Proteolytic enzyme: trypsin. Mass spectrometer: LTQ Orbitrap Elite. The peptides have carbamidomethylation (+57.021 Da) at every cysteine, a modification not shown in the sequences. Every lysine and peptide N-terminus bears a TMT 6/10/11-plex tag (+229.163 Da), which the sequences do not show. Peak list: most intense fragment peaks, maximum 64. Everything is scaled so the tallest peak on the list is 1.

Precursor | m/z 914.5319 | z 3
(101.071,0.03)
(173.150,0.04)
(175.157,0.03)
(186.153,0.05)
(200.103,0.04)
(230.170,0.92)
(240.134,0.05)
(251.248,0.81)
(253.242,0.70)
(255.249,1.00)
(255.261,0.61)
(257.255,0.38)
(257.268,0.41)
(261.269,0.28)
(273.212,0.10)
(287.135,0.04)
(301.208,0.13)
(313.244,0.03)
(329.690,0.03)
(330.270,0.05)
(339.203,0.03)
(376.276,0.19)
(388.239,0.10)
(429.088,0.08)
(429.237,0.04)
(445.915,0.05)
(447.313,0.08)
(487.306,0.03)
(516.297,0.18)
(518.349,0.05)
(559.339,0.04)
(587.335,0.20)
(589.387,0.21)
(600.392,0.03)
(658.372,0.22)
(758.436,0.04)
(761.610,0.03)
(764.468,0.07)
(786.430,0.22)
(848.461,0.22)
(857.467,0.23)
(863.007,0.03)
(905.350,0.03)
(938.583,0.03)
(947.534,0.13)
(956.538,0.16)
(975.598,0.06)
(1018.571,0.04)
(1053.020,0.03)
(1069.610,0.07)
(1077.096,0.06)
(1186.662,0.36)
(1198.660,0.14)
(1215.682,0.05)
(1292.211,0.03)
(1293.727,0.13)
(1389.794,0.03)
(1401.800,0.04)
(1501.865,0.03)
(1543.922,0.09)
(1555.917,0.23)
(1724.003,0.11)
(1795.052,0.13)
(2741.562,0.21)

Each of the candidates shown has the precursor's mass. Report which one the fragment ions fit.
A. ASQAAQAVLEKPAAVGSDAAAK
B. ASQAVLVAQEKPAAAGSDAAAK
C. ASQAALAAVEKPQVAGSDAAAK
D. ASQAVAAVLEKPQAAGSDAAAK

Result: A, ASQAAQAVLEKPAAVGSDAAAK. Ion types: b and y; matched: 23 for A, 11 for B, 13 for C and 10 for D.

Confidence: 0.99
Matched peaks:
m/z 230.170: whole tag
m/z 1186.662: y11
m/z 857.467: b7
m/z 1555.917: b11
m/z 848.461: y7
m/z 658.372: b5
m/z 786.430: b6
m/z 2741.562: parent
m/z 589.387: y4
m/z 587.335: b4
m/z 376.276: y1
m/z 516.297: b3
m/z 956.538: b8
m/z 1198.660: b10
m/z 301.208: b1
m/z 947.534: y8
m/z 1795.052: b14
m/z 1724.003: b13
m/z 388.239: b2
m/z 273.212: a1
m/z 1543.922: y12
m/z 447.313: y2
m/z 1069.610: b9
m/z 1077.096: b18++
m/z 518.349: y3
m/z 240.134: int. PAA
m/z 287.135: int. SQA
m/z 559.339: a4
m/z 758.436: a6
m/z 1018.571: y9
m/z 600.392: int. LEK
m/z 101.071: imm(Q)
m/z 339.203: int. PAAV